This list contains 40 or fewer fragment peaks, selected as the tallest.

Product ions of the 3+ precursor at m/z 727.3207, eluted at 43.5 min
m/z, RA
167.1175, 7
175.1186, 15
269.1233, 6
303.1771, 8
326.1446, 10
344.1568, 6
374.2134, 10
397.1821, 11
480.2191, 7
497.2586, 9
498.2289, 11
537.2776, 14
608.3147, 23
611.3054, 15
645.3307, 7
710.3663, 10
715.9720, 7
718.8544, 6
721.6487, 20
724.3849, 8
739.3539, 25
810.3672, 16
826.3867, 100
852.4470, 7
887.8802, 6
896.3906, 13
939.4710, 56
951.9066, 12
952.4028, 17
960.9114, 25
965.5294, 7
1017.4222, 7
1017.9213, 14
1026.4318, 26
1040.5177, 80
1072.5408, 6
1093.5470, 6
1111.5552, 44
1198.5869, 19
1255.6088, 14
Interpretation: KMEGDLNEMEIQLNHANR, carrying a calcium ion in place of two protons (+37.947 Da) at an undetermined site - probable, 90%
Observed mass: 2178.940 Da
Fragment ions:
175.1186: y1
497.2586: y4
611.3054: y5
721.6487: prec-NH3^3
724.3849: y6
810.3672: y13^2
852.4470: y7
887.8802: y15-NH3^2
896.3906: y15^2
951.9066: y16-H2O^2
952.4028: y16-NH3^2
960.9114: y16^2
965.5294: y8
1017.4222: y17-H2O^2
1017.9213: y17-NH3^2
1026.4318: y17^2

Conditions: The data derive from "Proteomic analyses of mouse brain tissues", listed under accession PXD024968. Derived from Mus musculus. Proteins were proteolysed with trypsin. Spectra were recorded on Q Exactive HF using HCD fragmentation.